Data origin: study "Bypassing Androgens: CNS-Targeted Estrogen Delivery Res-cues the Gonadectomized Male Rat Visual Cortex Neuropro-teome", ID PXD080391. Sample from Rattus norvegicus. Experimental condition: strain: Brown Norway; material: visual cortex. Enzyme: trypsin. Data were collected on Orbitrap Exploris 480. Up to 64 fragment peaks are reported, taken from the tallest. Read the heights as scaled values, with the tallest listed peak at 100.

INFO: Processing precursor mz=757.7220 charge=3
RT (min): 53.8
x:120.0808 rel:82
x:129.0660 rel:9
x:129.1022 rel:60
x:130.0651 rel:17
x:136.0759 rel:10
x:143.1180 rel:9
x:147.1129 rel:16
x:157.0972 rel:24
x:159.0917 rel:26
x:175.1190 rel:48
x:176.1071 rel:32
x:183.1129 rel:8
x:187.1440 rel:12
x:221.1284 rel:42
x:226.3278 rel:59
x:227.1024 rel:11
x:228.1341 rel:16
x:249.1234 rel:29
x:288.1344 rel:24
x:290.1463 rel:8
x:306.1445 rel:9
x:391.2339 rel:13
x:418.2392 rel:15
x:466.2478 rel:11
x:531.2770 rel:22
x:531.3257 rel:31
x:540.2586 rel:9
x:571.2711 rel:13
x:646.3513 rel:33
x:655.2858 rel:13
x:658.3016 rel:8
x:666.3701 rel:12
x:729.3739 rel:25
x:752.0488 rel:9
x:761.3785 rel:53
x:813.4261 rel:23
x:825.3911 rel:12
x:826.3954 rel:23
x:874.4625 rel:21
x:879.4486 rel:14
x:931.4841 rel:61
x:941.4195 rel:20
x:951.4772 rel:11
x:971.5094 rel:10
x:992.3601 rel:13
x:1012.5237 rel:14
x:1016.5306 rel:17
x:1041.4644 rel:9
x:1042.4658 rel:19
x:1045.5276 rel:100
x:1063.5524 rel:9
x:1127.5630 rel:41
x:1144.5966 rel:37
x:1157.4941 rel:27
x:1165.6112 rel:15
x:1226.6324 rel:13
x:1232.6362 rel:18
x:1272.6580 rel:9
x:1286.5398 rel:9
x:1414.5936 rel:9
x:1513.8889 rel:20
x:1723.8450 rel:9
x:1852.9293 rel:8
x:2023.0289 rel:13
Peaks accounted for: 1045.5276: y9 | 120.0808: F immonium | 931.4841: y8 | 761.3785: y6 | 175.1190: y1 | 221.1284: a2 | 1127.5630: b9 | 1144.5966: y10 | 646.3513: y5 | 531.3257: y4 | 249.1234: b2 | 159.0917: W immonium | 288.1344: b3-H2O | 813.4261: b7 | 874.4625: y7 | 418.2392: y3 | 2023.0289: y17 | 1226.6324: b10 | 666.3701: b6-H2O | 466.2478: y8++ | 306.1445: b3 | 1272.6580: y11 | 752.0488: p-NH3+++ | 290.1463: y2 | 1852.9293: y15
Peptide: FTGIKHEWQVNGLDDIKDR (0.99)
Modifications: none | Chemical formula: C101H155N29O31 | Error: -0.1 ppm | Backbone bonds with an ion: 15 of 18 | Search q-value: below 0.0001 | Neutral mass: 2270.144 Da | Residues the ladder does not order: F1-T2, K5-E7
Likely co-fragmented peptide: VGAEDTDGIDMAYR, charge 2, m/z 756.83; its peaks: 157.0972: b2 | 228.1341: b3 | 540.2586: y4 | 655.2858: y5 | 825.3911: y7 | 1041.4644: y9